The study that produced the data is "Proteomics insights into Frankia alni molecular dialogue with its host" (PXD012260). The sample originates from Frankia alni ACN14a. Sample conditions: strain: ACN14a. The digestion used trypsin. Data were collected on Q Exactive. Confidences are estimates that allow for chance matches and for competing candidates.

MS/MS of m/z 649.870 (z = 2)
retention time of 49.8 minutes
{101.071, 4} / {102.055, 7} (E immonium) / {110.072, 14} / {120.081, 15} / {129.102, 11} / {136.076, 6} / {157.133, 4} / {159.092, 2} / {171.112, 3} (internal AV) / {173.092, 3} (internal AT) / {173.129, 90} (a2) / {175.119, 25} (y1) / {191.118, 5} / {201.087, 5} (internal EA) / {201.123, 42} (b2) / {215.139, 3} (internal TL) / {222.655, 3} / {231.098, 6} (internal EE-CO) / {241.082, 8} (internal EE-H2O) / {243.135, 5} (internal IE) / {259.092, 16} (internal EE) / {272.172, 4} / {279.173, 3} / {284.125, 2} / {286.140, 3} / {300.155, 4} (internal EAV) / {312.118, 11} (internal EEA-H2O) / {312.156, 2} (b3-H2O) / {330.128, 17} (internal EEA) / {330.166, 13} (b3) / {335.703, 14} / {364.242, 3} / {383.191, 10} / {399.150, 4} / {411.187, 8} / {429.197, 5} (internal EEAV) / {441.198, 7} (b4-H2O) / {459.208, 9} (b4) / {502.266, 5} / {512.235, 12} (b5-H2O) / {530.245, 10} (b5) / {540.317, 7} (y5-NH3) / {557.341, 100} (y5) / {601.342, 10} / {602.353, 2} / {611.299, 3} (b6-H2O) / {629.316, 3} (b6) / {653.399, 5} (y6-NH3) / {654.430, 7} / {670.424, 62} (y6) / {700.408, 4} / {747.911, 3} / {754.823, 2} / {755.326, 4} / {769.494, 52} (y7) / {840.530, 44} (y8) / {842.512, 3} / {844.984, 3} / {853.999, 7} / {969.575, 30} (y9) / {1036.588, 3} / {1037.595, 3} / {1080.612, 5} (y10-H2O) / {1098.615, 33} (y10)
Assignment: SIEEAVLPATLR (0.99)
Molecular formula: C57H99N15O19
Calculated monoisotopic mass: 1297.7242 Da
Cleavages seen: 7 of 11
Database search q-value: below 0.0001
Taxon: Frankia alni
Order not fixed by the main ion series: S1-I2, P8-L11